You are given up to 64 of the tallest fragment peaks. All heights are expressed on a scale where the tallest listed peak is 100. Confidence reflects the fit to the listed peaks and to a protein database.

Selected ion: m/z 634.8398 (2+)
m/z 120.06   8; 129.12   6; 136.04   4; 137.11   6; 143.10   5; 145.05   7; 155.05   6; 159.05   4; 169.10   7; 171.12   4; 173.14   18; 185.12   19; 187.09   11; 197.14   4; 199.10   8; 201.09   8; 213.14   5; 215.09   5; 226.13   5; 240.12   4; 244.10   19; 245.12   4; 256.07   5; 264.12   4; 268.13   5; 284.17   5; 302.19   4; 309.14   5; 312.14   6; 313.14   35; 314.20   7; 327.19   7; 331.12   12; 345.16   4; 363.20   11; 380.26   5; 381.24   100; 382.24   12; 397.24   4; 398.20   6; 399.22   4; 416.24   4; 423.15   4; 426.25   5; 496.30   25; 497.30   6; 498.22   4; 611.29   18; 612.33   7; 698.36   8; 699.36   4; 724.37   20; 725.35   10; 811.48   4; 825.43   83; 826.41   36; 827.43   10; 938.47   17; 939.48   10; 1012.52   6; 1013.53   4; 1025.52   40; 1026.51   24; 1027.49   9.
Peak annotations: y1+ +R[Label:13C(6)15N(4)] (185.12) | y2+ +V (284.17) | y3+ +P (381.24) | y4+ +D (496.30) | y5+ +D (611.29) | y6+ +I (724.37) | y7+ +T (825.43) | y8+ +I (938.47) | y9+ +S (1025.52) | b2+ +SG (145.05) | b3+ +V (244.10) | b4+ +S (331.12) | y3-H2O+ (363.20) | b3-H2O+ (226.13) | b4-H2O+ (313.14) | b5-H2O+ (426.25) | a5+ (416.24) | y3+ isotope (382.24) | y4+ isotope (497.30) | y5+ isotope (612.33) | y6+ isotope (725.35) | y7+ isotope (826.41) | y8+ isotope (939.48) | y9+ isotope (1026.51)
Putative IDs:
* SGVSITIDDPVR[Label:13C(6)15N(4)] (confidence 0.99)
Modifications: a heavy SILAC label on R12
Elemental formula: C47[13C]6H91N11[15N]4O20
Explained intensity: 69%
Backbone bonds with an ion: 10 of 11
Species: Homo sapiens

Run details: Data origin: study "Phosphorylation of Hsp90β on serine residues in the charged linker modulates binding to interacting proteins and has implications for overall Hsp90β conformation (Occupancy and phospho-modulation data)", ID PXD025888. Sampled organism(s): Homo sapiens. What were the spectra measured on? Orbitrap Fusion. Expect fragment mass errors of up to 0.5 m/z.